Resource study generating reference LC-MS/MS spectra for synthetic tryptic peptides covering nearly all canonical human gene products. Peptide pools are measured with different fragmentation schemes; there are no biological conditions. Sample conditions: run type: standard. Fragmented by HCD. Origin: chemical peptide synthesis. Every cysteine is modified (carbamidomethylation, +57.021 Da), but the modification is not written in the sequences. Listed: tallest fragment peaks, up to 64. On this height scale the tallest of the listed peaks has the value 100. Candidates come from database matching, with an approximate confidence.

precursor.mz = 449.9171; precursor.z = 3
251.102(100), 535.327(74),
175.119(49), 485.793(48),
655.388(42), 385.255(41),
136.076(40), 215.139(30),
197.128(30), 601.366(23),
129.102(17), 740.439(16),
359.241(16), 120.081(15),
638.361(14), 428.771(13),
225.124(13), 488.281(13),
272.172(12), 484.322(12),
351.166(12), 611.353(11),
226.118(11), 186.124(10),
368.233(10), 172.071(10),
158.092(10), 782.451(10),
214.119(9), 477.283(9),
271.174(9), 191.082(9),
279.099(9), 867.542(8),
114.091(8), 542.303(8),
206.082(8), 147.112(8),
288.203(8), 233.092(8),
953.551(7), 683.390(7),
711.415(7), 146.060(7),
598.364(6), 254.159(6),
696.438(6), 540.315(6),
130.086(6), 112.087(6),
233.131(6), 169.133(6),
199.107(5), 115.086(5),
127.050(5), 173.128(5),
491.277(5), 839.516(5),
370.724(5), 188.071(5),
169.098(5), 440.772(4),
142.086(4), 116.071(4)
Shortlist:
#1 DYVNVRLEAIR (confidence 99%)
Chemical formula: C59H98N18O18; Theoretical neutral mass: 1346.7306 Da; Precursor mass error: -0.9 ppm; Matched intensity: 51%; Bonds covered: 8 of 10; Order taken from the database: D1-Y2, V5-R6
What each peak is:
251.102(100) a2, 535.327(74) y9^2,
175.119(49) y1, 485.793(48) y8^2,
655.388(42) n/a, 385.255(41) n/a,
136.076(40) imm(Y), 215.139(30) n/a,
197.128(30) n/a, 601.366(23) y5,
129.102(17) n/a, 740.439(16) y6-NH3,
359.241(16) y3, 120.081(15) n/a,
638.361(14) n/a, 428.771(13) y7^2,
225.124(13) n/a, 488.281(13) y4,
272.172(12) n/a, 484.322(12) n/a,
351.166(12) n/a, 611.353(11) n/a,
226.118(11) n/a, 186.124(10) int(VN-CO),
368.233(10) n/a, 172.071(10) n/a,
158.092(10) y1-NH3, 782.451(10) n/a,
214.119(9) int(VN), 477.283(9) y8-NH3^2,
271.174(9) y2-NH3, 191.082(9) n/a,
279.099(9) b2, 867.542(8) n/a,
114.091(8) n/a, 542.303(8) n/a,
206.082(8) n/a, 147.112(8) n/a,
288.203(8) y2, 233.092(8) n/a,
953.551(7) y8-NH3, 683.390(7) n/a,
711.415(7) n/a, 146.060(7) n/a,
598.364(6) n/a, 254.159(6) n/a,
696.438(6) n/a, 540.315(6) n/a,
130.086(6) n/a, 112.087(6) imm(R-NH3),
233.131(6) n/a, 169.133(6) n/a,
199.107(5) n/a, 115.086(5) n/a,
127.050(5) n/a, 173.128(5) n/a,
491.277(5) n/a, 839.516(5) y7-NH3,
370.724(5) y6-NH3^2, 188.071(5) n/a,
169.098(5) n/a, 440.772(4) n/a,
142.086(4) n/a, 116.071(4) n/a